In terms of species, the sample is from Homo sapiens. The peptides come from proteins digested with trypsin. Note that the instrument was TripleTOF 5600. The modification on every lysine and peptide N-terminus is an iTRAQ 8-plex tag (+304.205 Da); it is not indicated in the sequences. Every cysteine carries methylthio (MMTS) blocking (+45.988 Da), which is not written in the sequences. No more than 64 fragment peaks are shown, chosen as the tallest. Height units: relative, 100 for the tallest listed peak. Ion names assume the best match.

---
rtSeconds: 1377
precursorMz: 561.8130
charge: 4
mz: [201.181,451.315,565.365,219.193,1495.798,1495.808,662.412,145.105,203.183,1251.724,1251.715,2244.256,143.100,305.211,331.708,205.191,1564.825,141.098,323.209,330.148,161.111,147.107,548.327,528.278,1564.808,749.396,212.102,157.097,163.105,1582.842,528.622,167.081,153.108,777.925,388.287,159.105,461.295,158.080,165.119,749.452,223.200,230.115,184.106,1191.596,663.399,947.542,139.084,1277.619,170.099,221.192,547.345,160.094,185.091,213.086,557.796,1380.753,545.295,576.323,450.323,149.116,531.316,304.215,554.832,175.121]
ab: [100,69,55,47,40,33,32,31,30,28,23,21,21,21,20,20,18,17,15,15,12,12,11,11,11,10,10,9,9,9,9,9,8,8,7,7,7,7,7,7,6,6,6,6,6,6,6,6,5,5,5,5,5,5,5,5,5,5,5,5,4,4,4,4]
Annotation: {"y1 +K": 451.315, "y2 +N": 565.365, "y3 +P": 662.412, "y3^2": 331.708, "y4 +S": 749.452, "b5": 1251.724, "b6 +E": 1380.753, "b7 +D": 1495.798, "b8 +S": 1582.842, "b8^3": 528.278, "y2-18": 547.345, "y2-17": 548.327, "b8-18": 1564.825, "intact tag": 305.211}
Possible identities:
1. KRNEDEDSPNK (prob. 0.99)
Molecular formula: C73[13C]21H158N27[15N]3O32; Theoretical neutral mass: 2243.2274 Da; Matched intensity: 34%; Bond coverage: 6 of 10; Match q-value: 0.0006; Taxon: Homo sapiens; Residues the ladder does not order: K1-D5